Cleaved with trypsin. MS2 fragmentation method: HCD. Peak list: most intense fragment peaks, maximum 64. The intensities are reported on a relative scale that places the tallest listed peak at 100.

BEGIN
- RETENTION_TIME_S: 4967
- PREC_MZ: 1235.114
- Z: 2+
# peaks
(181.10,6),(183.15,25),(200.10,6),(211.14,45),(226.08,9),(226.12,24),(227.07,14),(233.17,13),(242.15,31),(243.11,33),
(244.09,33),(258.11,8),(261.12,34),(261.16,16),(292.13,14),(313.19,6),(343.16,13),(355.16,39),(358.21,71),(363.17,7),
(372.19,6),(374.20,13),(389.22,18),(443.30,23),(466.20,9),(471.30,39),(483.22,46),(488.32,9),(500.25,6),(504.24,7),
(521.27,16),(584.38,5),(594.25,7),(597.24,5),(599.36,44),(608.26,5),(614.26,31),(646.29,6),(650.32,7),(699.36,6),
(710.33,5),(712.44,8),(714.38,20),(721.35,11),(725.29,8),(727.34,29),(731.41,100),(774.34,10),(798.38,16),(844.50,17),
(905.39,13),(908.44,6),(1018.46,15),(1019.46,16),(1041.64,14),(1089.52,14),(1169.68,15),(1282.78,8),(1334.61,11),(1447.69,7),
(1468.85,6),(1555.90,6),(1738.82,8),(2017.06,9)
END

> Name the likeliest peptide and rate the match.
#1 YQPQEQMIASSYAQLPLFLQN: 99%

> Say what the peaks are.
y6 = 731.41; internal PLF = 358.21; internal QPQE = 483.22; internal PLFLQ = 599.36; internal LPLF = 471.30; internal PQE = 355.16; y2 = 261.12; y2-H2O = 243.11; y2-NH3 = 244.09; internal PQEQM = 614.26; internal PQEQMI = 727.34; y6-NH3 = 714.38; internal FLQ = 389.22; y7 = 844.50; y4 = 521.27; b8 M+1 = 1019.46; b8 = 1018.46; b9 = 1089.52; b2 = 292.13; y3 = 374.20; b7 = 905.39; b6 = 774.34; b15 = 1738.82; internal YAQ = 363.17; y4-NH3 = 504.24; b5 = 646.29; internal AQL = 313.19